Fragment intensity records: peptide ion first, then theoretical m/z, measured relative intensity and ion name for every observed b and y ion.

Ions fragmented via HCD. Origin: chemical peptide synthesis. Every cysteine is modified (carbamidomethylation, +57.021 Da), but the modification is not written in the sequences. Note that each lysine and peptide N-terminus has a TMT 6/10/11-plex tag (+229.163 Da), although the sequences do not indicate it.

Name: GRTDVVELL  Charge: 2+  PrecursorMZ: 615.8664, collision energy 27
132.102 30 y_1
245.186 110 y_2
330.187 280 b_4(2+)
374.229 20 y_3
379.722 70 b_5(2+)
429.256 90 b_6(2+)
493.777 710 b_7(2+)
550.319 1000 b_8(2+)
572.365 10 y_5
659.367 40 b_4
758.436 10 b_5
857.504 40 b_6
986.547 70 b_7
1099.631 20 b_8

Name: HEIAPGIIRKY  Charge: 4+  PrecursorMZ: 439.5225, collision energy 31
182.081 10 y_1
184.118 20 b_1(2+)
248.639 90 b_2(2+)
305.182 70 b_3(2+)
340.700 30 b_4(2+)
359.232 100 y_7(3+)
367.229 180 b_1
404.766 10 y_4(2+)
461.308 20 y_5(2+)
489.819 230 y_6(2+)
496.272 430 b_2
538.345 1000 y_7(2+)
539.339 80 y_2
573.863 310 y_8(2+)
609.356 90 b_3
630.406 50 y_9(2+)
680.393 50 b_4
694.927 10 y_10(2+)
695.440 10 y_3

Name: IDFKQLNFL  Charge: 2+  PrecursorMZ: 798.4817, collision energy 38
279.170 50 y_2
343.254 230 b_1
393.213 10 y_3
458.281 550 b_2
481.807 210 b_4(2+)
545.837 600 b_5(2+)
602.379 340 b_6(2+)
605.350 80 b_3
659.400 1000 b_7(2+)
732.934 260 b_8(2+)
962.608 40 b_4
991.614 60 y_6
1090.666 60 b_5
1138.682 120 y_7
1203.750 10 b_6
1253.709 130 y_8
1317.793 20 b_7

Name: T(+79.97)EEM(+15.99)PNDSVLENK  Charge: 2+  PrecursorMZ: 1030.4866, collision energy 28
376.276 400 y_1
411.184 460 b_1
490.319 560 y_2
540.227 260 b_2
619.361 400 y_3
669.269 470 b_3
732.445 370 y_4
816.305 530 b_4
831.514 90 y_5
918.546 1000 y_6
1033.573 90 y_7
1142.427 190 b_7
1244.668 800 y_9
1391.704 120 y_10
1520.746 60 y_11
1649.789 70 y_12

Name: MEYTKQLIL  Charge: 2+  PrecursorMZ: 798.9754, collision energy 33
245.186 10 y_2
361.211 130 b_1
490.253 160 b_2
556.315 140 b_5(2+)
620.344 580 b_6(2+)
653.317 60 b_3
676.886 1000 b_7(2+)
733.428 790 b_8(2+)
754.364 40 b_4
843.586 50 y_5
944.634 40 y_6
1107.698 60 y_7
1111.622 10 b_5
1236.740 50 y_8

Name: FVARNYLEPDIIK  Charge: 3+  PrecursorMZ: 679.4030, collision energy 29
352.226 70 b_4(2+)
376.276 240 y_1
377.239 50 b_1
407.765 240 y_5(2+)
476.307 20 b_2
489.360 160 y_2
490.779 40 b_6(2+)
547.321 100 b_7(2+)
602.444 420 y_3
611.843 1000 b_8(2+)
660.369 70 b_9(2+)
717.883 720 b_10(2+)
745.432 10 y_10(2+)
774.425 90 b_11(2+)
780.951 30 y_11(2+)
814.524 430 y_5
830.485 30 y_12(2+)
830.967 100 b_12(2+)
943.566 40 y_6
1222.678 50 b_8

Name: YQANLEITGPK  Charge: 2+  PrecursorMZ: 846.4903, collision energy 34
376.276 470 y_1
393.234 550 b_1
473.328 720 y_2
521.292 530 b_2
530.350 840 y_3
592.329 360 b_3
631.398 1000 y_4
706.372 620 b_4
744.482 450 y_5
819.456 400 b_5
873.524 410 y_6
948.499 910 b_6
986.608 200 y_7
1061.583 510 b_7
1100.651 220 y_8
1162.631 300 b_8
1171.688 260 y_9
1219.652 210 b_9
1299.747 120 y_10

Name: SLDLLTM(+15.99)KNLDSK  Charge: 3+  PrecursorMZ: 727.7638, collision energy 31
317.202 143 b_1
376.276 71 y_1
430.286 71 b_2
463.308 1000 y_2
545.313 714 b_3
578.335 214 y_3
581.863 143 y_6(2+)
655.381 71 y_7(2+)
658.397 143 b_4
688.915 71 b_8(2+)
691.419 143 y_4
745.936 143 b_9(2+)
762.447 71 y_9(2+)
771.481 214 b_5
802.478 143 b_10(2+)
805.462 143 y_5
818.989 500 y_10(2+)
859.992 714 b_11(2+)
872.529 71 b_6
876.503 71 y_11(2+)
933.045 71 y_12(2+)

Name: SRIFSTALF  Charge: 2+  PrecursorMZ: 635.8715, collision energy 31
166.086 160 y_1
279.170 160 y_2
367.232 20 b_4(2+)
410.748 20 b_5(2+)
461.271 170 b_6(2+)
473.303 30 b_2
496.790 840 b_7(2+)
553.332 1000 b_8(2+)
733.456 20 b_4
820.488 30 b_5
921.536 100 b_6
992.573 440 b_7
1105.657 120 b_8